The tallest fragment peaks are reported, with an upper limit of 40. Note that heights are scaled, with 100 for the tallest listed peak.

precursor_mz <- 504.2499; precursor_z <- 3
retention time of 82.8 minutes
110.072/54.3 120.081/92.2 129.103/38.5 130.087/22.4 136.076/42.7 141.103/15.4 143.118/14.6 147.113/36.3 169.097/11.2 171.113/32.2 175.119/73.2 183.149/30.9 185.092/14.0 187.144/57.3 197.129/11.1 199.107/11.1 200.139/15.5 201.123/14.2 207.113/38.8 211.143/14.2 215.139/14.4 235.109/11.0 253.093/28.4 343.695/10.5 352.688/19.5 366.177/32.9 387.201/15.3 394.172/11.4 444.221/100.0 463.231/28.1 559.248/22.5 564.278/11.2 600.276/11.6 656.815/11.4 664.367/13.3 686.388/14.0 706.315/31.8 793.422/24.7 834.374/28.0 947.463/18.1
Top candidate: TPIDHIQFDGPDR
Conf.: 99%
Runners-up: none
Modified residues: none
Molecular formula: C66H99N19O22
Calculated monoisotopic mass: 1509.7212 Da
Precursor error: +4.4 ppm
Share of listed intensity explained: 59%
Cleavages seen: 9 of 12
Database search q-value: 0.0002
Observed mass: 1509.728 Da
Fragment matches:
- 110.07: imm. H
- 120.08: imm. F
- 171.11: a2
- 175.12: y1
- 183.15: internal PI-CO
- 199.11: b2
- 211.14: internal PI
- 253.09: internal DH
- 366.18: internal IDH
- 387.20: y3
- 444.22: y4
- 463.23: internal PIDH
- 559.25: y5
- 564.28: b5
- 600.28: y10^2
- 656.82: y11^2
- 706.32: y6
- 834.37: y7
- 947.46: y8

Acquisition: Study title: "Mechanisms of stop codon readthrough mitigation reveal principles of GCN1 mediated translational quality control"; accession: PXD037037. The study covers Caenorhabditis elegans and Homo sapiens. Protease for the digest: trypsin. Acquisition details: instrument Q Exactive HF, fragmentation HCD.